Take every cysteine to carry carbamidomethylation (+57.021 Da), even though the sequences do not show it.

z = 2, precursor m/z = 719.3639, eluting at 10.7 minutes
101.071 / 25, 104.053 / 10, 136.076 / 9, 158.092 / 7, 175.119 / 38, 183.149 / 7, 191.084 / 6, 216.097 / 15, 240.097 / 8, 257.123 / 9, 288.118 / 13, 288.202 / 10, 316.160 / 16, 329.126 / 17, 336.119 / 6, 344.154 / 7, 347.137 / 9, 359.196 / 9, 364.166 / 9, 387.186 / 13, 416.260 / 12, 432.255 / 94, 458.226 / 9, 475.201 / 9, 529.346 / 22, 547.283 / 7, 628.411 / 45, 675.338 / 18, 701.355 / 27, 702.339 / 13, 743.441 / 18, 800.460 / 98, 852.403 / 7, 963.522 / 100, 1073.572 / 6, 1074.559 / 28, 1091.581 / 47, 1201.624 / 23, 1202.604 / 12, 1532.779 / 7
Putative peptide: MSQQYGDVLQIR
Reliability: confident
Alternatives: n/a
Chemical formula: C61H100N18O20S
Calculated monoisotopic mass: 1436.7082 Da
Precursor error: +3.5 ppm
Matched intensity: 68%
Cleavages seen: 9 of 11
Precursor neutral mass: 1436.713 Da
Residues whose order the peaks leave open: M1-Q3
Explained peaks: 175.12 y1, 288.20 y2, 416.26 y3, 529.35 y4, 628.41 y5, 743.44 y6, 800.46 y7, 963.52 y8, 1091.58 y9, 347.14 b3, 158.09 y1-NH3, 1073.57 y9-H2O, 1074.56 y9-NH3, 1201.62 y10-H2O, 1202.60 y10-NH3, 329.13 b3-H2O, 191.08 a2, 216.10 internal-SQ, 257.12 internal-QQ, 336.12 internal-YGD, 344.15 internal-SQQ, 101.07 immonium Q, 104.05 immonium M, 136.08 immonium Y

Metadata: Cleaved with trypsin. Spectra were acquired on Orbitrap Fusion Lumos.